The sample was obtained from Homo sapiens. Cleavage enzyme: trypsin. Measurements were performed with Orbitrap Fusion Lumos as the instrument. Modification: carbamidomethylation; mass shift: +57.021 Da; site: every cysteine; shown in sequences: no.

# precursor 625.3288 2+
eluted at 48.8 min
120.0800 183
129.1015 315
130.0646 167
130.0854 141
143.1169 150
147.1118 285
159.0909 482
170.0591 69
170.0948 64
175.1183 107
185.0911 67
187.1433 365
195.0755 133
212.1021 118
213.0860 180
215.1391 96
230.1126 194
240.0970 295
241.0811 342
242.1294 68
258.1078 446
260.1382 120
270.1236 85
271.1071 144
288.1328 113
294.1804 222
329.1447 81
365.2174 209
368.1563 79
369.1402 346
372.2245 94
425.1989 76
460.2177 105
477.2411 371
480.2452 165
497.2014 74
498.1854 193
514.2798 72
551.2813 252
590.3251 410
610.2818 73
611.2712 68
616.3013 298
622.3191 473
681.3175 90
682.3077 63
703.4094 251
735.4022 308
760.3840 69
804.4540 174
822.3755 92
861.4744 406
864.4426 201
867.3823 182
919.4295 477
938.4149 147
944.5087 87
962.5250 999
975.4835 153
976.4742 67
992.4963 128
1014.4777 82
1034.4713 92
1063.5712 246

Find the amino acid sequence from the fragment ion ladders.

Converting the precursor at m/z 625.3288 (2+) to neutral mass gives 1248.643 Da.

y series from the C-terminal end, starting value H2O + H+ (19.018):
y1 175.1183: +156.1005 = R
y 477.2411: +302.1228 = residues left unassigned
y 590.3251: +113.0840 = L/I
y 703.4094: +113.0843 = L/I
y 804.4540: +101.0446 = T
y 861.4744: +57.0204 = G
y 962.5250: +101.0506 = T
y 1063.5712: +101.0462 = T
Last y ion to MH+: 186.08 = W

Partial sequence: WTTGTLL{302.1228}R. I and L are not distinguished.

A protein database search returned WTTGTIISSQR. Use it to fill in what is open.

SSQ weighs 302.123, for the gap of 302.1228.
The peptide's calculated mass is 1248.646 Da.

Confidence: firm
Annotation:
imm. W	159.0909
y1	175.1183
a2	260.1382
b2-H2O	270.1236
b2	288.1328
y4-NH3	460.2177
y4	477.2411
y5	590.3251
y6	703.4094
y7	804.4540
y8	861.4744
y9-H2O	944.5087
y9	962.5250
y10	1063.5712